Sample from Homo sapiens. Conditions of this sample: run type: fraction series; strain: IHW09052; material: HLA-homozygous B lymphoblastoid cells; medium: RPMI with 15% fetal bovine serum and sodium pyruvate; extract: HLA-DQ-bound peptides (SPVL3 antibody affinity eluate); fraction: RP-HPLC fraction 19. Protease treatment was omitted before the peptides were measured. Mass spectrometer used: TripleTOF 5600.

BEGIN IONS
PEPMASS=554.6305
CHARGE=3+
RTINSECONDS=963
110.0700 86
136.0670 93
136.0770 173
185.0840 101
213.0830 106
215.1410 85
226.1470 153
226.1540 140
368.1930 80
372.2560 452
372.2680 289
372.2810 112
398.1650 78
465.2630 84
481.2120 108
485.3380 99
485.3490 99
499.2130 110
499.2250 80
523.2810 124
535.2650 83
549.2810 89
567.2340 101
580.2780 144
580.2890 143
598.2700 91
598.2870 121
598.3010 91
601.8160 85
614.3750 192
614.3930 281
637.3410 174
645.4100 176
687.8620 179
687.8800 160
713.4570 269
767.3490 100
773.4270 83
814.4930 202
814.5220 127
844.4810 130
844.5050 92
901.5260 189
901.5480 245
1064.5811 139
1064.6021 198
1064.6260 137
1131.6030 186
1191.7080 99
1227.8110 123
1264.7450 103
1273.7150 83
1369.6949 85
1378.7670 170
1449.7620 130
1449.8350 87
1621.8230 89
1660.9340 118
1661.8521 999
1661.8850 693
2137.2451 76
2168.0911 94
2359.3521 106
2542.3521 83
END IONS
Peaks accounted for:
mz,ion
372.2560,y3 +PKK
485.3490,y4 +I
614.3930,y5 +E
713.4570,y6 +V
814.4930,y7 +T
901.5260,y8 +S
1064.6021,y9 +Y
1378.7670,y12 +NTV
213.0830,b2 +DP
398.1650,b4 +AN
499.2130,b5 +T
598.2870,b6 +V
481.2120,b5-H2O
580.2780,b6-H2O
136.0770,Imm-Y
Top hit: DPANTVYSTVEIPKK
Assignment confidence: high
Theoretical neutral mass: 1660.8672 Da
Mass error: +1.5 ppm
Bonds covered: 11 of 14
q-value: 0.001
Source protein: SLAM family member 7 (SLAMF7, Q9NQ25)
Location: 298-312
Protein's organism: Homo sapiens